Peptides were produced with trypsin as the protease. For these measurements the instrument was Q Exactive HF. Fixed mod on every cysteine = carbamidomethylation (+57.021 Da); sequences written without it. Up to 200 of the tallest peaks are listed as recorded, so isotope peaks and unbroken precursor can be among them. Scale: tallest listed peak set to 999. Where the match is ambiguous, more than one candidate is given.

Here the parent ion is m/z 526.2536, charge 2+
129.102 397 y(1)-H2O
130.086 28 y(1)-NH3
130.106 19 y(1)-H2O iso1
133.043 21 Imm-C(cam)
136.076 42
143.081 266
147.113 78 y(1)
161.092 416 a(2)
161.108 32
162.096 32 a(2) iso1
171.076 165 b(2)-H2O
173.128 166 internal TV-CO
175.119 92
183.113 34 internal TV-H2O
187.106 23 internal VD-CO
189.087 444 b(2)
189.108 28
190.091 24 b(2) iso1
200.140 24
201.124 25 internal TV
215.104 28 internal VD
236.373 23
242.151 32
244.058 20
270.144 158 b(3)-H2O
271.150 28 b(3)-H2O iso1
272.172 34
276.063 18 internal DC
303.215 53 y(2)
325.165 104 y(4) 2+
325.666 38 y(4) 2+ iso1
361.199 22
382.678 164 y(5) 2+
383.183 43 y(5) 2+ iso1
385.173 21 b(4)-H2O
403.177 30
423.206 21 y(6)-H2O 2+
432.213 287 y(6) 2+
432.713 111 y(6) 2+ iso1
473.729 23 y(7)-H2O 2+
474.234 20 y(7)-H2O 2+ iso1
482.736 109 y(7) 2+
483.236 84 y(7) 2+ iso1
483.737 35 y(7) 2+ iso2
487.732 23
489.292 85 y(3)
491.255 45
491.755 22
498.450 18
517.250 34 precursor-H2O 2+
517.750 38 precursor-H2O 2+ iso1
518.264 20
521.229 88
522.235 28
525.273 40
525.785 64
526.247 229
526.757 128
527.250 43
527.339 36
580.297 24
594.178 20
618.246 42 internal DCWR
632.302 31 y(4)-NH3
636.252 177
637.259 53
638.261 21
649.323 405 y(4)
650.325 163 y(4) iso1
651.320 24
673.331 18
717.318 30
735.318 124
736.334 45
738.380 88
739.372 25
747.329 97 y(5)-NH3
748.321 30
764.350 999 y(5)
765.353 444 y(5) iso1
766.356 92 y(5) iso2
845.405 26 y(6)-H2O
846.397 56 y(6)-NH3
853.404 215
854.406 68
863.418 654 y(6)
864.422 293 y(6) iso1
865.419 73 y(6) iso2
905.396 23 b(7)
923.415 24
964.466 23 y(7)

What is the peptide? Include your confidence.
STVDCWRK [high, 99%]

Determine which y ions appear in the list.
y1, y2, y3, y4, y5, y6 and y7.